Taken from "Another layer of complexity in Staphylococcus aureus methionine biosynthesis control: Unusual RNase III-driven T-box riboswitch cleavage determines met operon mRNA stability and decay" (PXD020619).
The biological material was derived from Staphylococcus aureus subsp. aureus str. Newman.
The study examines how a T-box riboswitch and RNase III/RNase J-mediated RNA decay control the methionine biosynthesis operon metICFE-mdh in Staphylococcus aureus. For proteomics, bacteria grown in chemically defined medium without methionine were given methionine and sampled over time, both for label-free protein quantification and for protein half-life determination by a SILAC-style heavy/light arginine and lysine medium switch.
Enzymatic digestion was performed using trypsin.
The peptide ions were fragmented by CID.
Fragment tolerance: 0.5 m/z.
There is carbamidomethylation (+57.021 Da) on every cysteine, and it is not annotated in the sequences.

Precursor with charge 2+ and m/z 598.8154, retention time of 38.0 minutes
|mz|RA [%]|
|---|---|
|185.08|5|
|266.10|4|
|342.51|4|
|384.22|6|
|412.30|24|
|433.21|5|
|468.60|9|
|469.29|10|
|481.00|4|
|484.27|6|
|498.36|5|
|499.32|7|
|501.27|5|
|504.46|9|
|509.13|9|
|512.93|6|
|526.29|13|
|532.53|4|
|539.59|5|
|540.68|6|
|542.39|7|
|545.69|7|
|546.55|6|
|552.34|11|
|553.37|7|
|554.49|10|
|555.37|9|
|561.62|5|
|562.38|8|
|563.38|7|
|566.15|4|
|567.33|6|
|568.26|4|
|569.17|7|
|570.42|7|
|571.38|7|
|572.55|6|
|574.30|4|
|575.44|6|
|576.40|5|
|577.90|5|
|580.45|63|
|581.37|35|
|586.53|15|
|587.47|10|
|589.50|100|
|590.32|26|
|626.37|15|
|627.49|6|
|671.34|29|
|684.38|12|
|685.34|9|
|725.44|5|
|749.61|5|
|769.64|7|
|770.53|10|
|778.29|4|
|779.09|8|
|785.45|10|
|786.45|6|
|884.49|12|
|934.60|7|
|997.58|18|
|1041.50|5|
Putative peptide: AQLNVASEAQR[+10.0083]
Estimated confidence: confident, 99%
Modified residues: a heavy SILAC label on R11 | Precursor error: -1.9 ppm | Backbone bonds with an ion: 6 of 10 | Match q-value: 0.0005 | Protein: Phosphosugar-binding transcriptional regulator (NWMN_2225, A0A0H3KA39) | Taxon: Staphylococcus aureus | Neutral mass: 1195.616 Da | Stretches of unproven order: A1-Q2, L3-N4, A6-S7, A9-Q10
Peaks accounted for:
185.08: y1
384.22: y3
671.34: y6
770.53: y7
997.58: y9
499.32: y9^2
526.29: b5
684.38: b7
554.49: y10-18^2
498.36: a5
785.45: a8
884.49: y8 or b9
589.50: precursor-18^2